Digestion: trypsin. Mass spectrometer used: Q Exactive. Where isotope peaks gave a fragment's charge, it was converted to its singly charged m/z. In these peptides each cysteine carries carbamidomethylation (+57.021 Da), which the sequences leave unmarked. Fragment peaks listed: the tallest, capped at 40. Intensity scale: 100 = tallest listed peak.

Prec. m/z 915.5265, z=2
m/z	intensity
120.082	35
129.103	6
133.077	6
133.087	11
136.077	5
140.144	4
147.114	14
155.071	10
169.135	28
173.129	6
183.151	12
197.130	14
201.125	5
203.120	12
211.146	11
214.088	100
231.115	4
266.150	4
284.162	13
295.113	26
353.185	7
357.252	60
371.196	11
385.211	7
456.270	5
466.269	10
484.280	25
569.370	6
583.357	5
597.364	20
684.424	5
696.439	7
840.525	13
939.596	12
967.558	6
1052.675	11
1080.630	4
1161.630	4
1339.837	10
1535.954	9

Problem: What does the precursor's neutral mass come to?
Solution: Neutral mass: 1829.038 Da; formula: (m/z − 1.00728) × 2.

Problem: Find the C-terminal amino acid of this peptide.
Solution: Lysine [K].

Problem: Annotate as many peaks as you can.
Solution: 147.114 is y1; 357.252 is y3; 840.525 is y8; 939.596 is y9; 1052.675 is y10; 1339.837 is y13; 1535.954 is y15; 295.113 is b2; 129.103 is y1-H2O; 231.115 is b2-CH4SO; 266.150 is int(PVS-H2O); 284.162 is int(PVS); 371.196 is int(PVSS); 385.211 is int(GVDL); 484.280 is int(PVSSL); 597.364 is int(PVSSLI); 120.082 is immonium F

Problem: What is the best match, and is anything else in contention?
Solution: FM(ox)PVSSLIVGVDLVPIK
Posterior probability: 99%
Not ruled out: n/a

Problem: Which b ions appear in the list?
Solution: b2.

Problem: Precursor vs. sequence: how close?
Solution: Error +0.7 ppm vs. calculated m/z 915.5259.

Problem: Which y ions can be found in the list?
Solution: y1, y3, y8, y9, y10, y13 and y15.